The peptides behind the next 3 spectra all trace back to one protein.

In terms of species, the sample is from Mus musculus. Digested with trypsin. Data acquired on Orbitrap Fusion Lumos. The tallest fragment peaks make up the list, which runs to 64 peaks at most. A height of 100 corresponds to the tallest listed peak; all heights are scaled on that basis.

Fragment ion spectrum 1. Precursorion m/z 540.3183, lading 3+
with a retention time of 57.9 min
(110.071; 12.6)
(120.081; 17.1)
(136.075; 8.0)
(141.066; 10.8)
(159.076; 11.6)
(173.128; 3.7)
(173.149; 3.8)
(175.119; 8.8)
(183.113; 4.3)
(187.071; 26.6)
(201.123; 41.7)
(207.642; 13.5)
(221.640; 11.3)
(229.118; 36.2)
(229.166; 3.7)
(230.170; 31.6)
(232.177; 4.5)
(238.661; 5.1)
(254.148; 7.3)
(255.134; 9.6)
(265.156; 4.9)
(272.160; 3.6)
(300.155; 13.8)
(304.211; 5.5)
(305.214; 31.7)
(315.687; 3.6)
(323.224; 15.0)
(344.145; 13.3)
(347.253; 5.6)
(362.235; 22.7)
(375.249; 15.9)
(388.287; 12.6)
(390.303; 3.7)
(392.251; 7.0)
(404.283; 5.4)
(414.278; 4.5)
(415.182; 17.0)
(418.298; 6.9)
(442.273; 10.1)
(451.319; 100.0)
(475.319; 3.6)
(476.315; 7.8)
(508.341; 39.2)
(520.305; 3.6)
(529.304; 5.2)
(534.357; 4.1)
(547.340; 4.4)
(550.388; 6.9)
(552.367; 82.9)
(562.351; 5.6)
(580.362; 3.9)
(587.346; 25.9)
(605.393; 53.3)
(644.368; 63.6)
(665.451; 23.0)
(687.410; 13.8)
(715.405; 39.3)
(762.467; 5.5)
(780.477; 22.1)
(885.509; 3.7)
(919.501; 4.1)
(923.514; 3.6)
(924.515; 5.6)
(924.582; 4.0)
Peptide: (tmtpro)-GPQGALGEPGK(tmtpro)
Estimated confidence: very high
Alternative assignments: none
Assigned peaks:
(110.071; 12.6) unknown
(120.081; 17.1) unknown
(136.075; 8.0) unknown
(141.066; 10.8) unknown
(159.076; 11.6) unknown
(173.128; 3.7) unknown
(173.149; 3.8) unknown
(175.119; 8.8) unknown
(183.113; 4.3) unknown
(187.071; 26.6) unknown
(201.123; 41.7) unknown
(207.642; 13.5) unknown
(221.640; 11.3) unknown
(229.118; 36.2) unknown
(229.166; 3.7) unknown
(230.170; 31.6) unknown
(232.177; 4.5) unknown
(238.661; 5.1) unknown
(254.148; 7.3) unknown
(255.134; 9.6) unknown
(265.156; 4.9) unknown
(272.160; 3.6) unknown
(300.155; 13.8) LGE internal
(304.211; 5.5) unknown
(305.214; 31.7) whole tag
(315.687; 3.6) unknown
(323.224; 15.0) unknown
(344.145; 13.3) unknown
(347.253; 5.6) unknown
(362.235; 22.7) b1
(375.249; 15.9) unknown
(388.287; 12.6) unknown
(390.303; 3.7) unknown
(392.251; 7.0) unknown
(404.283; 5.4) unknown
(414.278; 4.5) unknown
(415.182; 17.0) unknown
(418.298; 6.9) unknown
(442.273; 10.1) unknown
(451.319; 100.0) y1
(475.319; 3.6) unknown
(476.315; 7.8) unknown
(508.341; 39.2) y2
(520.305; 3.6) unknown
(529.304; 5.2) unknown
(534.357; 4.1) unknown
(547.340; 4.4) unknown
(550.388; 6.9) unknown
(552.367; 82.9) unknown
(562.351; 5.6) unknown
(580.362; 3.9) unknown
(587.346; 25.9) b3
(605.393; 53.3) y3
(644.368; 63.6) b4
(665.451; 23.0) unknown
(687.410; 13.8) a5
(715.405; 39.3) b5
(762.467; 5.5) unknown
(780.477; 22.1) unknown
(885.509; 3.7) b7
(919.501; 4.1) unknown
(923.514; 3.6) unknown
(924.515; 5.6) unknown
(924.582; 4.0) unknown

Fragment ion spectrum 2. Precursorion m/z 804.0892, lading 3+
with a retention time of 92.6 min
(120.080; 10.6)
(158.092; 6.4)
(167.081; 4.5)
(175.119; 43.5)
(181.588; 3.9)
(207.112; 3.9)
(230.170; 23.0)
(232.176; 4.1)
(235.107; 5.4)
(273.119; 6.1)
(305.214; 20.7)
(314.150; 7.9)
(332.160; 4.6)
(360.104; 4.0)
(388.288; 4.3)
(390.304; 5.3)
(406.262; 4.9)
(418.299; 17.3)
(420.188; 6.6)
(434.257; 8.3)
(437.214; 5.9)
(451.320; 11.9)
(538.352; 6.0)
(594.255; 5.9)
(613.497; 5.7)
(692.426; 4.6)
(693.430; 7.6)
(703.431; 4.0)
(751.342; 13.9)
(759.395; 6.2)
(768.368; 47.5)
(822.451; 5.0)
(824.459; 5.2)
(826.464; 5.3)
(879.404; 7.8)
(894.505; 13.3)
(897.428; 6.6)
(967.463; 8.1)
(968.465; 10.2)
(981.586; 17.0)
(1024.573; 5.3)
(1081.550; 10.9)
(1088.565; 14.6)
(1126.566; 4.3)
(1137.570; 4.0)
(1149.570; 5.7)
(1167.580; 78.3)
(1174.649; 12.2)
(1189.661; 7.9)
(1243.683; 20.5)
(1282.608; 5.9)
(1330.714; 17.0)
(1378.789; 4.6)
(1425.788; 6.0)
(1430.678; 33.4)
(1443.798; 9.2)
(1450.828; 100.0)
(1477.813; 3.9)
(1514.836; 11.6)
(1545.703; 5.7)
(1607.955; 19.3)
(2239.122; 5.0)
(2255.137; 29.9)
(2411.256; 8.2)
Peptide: (tmtpro)-EK(tmtpro)DFDSLAQPSFFDR
Estimated confidence: very high
Alternative assignments: none
Assigned peaks:
(120.080; 10.6) imm. F
(158.092; 6.4) y1-17
(167.081; 4.5) unknown
(175.119; 43.5) y1
(181.588; 3.9) unknown
(207.112; 3.9) SF-28 internal
(230.170; 23.0) unknown
(232.176; 4.1) unknown
(235.107; 5.4) SF internal
(273.119; 6.1) y2-17
(305.214; 20.7) whole tag
(314.150; 7.9) PSF-18 internal
(332.160; 4.6) PSF internal
(360.104; 4.0) unknown
(388.288; 4.3) unknown
(390.304; 5.3) unknown
(406.262; 4.9) a1
(418.299; 17.3) unknown
(420.188; 6.6) y3-17
(434.257; 8.3) b1
(437.214; 5.9) y3
(451.320; 11.9) unknown
(538.352; 6.0) unknown
(594.255; 5.9) PSFFD internal
(613.497; 5.7) unknown
(692.426; 4.6) unknown
(693.430; 7.6) unknown
(703.431; 4.0) unknown
(751.342; 13.9) y6-17
(759.395; 6.2) unknown
(768.368; 47.5) y6
(822.451; 5.0) unknown
(824.459; 5.2) unknown
(826.464; 5.3) unknown
(879.404; 7.8) y7-17
(894.505; 13.3) unknown
(897.428; 6.6) unknown
(967.463; 8.1) y8
(968.465; 10.2) unknown
(981.586; 17.0) b3
(1024.573; 5.3) unknown
(1081.550; 10.9) unknown
(1088.565; 14.6) unknown
(1126.566; 4.3) unknown
(1137.570; 4.0) unknown
(1149.570; 5.7) y10-18
(1167.580; 78.3) y10
(1174.649; 12.2) unknown
(1189.661; 7.9) unknown
(1243.683; 20.5) b5
(1282.608; 5.9) y11
(1330.714; 17.0) b6
(1378.789; 4.6) unknown
(1425.788; 6.0) b7-18
(1430.678; 33.4) unknown
(1443.798; 9.2) b7
(1450.828; 100.0) unknown
(1477.813; 3.9) unknown
(1514.836; 11.6) b8
(1545.703; 5.7) unknown
(1607.955; 19.3) unknown
(2239.122; 5.0) unknown
(2255.137; 29.9) unknown
(2411.256; 8.2) unknown

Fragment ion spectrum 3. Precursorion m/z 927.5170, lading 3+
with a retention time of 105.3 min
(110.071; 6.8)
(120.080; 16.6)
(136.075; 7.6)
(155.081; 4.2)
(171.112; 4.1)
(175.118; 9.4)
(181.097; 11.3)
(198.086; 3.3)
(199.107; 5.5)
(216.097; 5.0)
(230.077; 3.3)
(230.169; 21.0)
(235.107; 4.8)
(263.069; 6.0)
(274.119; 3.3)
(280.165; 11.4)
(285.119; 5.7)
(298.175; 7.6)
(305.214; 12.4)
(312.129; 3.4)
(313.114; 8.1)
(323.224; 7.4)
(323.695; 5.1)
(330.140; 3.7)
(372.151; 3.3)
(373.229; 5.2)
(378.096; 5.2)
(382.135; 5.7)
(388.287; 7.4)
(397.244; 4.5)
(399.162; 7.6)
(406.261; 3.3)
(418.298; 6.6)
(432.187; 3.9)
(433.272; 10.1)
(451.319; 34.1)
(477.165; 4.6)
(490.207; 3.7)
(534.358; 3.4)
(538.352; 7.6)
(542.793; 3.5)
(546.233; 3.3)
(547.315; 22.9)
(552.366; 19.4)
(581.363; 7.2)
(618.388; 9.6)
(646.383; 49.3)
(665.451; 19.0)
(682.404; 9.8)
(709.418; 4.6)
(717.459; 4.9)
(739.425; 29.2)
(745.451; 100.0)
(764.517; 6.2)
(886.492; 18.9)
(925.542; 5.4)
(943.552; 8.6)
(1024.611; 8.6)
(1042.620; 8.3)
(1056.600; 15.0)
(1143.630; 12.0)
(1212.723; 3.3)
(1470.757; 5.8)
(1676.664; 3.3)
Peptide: (tmtpro)-QNVVPTVVAVGGDVDM(ox)DVLTK(tmtpro)
Estimated confidence: very high
Alternative assignments: none
Assigned peaks:
(110.071; 6.8) unknown
(120.080; 16.6) unknown
(136.075; 7.6) unknown
(155.081; 4.2) unknown
(171.112; 4.1) VA internal
(175.118; 9.4) unknown
(181.097; 11.3) PT-18 internal
(198.086; 3.3) unknown
(199.107; 5.5) PT internal
(216.097; 5.0) unknown
(230.077; 3.3) GGD internal
(230.169; 21.0) unknown
(235.107; 4.8) unknown
(263.069; 6.0) DM(ox) internal
(274.119; 3.3) unknown
(280.165; 11.4) VPT-18 internal
(285.119; 5.7) unknown
(298.175; 7.6) VPT internal
(305.214; 12.4) whole tag
(312.129; 3.4) unknown
(313.114; 8.1) unknown
(323.224; 7.4) unknown
(323.695; 5.1) unknown
(330.140; 3.7) unknown
(372.151; 3.3) unknown
(373.229; 5.2) unknown
(378.096; 5.2) DM(ox)D internal
(382.135; 5.7) unknown
(388.287; 7.4) unknown
(397.244; 4.5) VVPT internal
(399.162; 7.6) unknown
(406.261; 3.3) unknown
(418.298; 6.6) unknown
(432.187; 3.9) unknown
(433.272; 10.1) b1
(451.319; 34.1) y1
(477.165; 4.6) DVDM(ox) internal
(490.207; 3.7) unknown
(534.358; 3.4) y2-18
(538.352; 7.6) unknown
(542.793; 3.5) unknown
(546.233; 3.3) unknown
(547.315; 22.9) b2
(552.366; 19.4) y2
(581.363; 7.2) unknown
(618.388; 9.6) a3
(646.383; 49.3) b3
(665.451; 19.0) y3
(682.404; 9.8) unknown
(709.418; 4.6) unknown
(717.459; 4.9) a4
(739.425; 29.2) unknown
(745.451; 100.0) b4
(764.517; 6.2) y4
(886.492; 18.9) unknown
(925.542; 5.4) b6-18
(943.552; 8.6) b6
(1024.611; 8.6) b7-18
(1042.620; 8.3) b7
(1056.600; 15.0) unknown
(1143.630; 12.0) unknown
(1212.723; 3.3) b9
(1470.757; 5.8) unknown
(1676.664; 3.3) unknown

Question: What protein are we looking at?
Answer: Collagen alpha-2(VI) chain (Col6a2, Q02788).

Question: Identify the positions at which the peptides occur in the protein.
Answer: GPQGALGEPGK (490-500), QNVVPTVVAVGGDVDMDVLTK (982-1002), EKDFDSLAQPSFFDR (1014-1028).

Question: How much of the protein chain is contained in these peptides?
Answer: 5%, that is 47 of 1034 residues.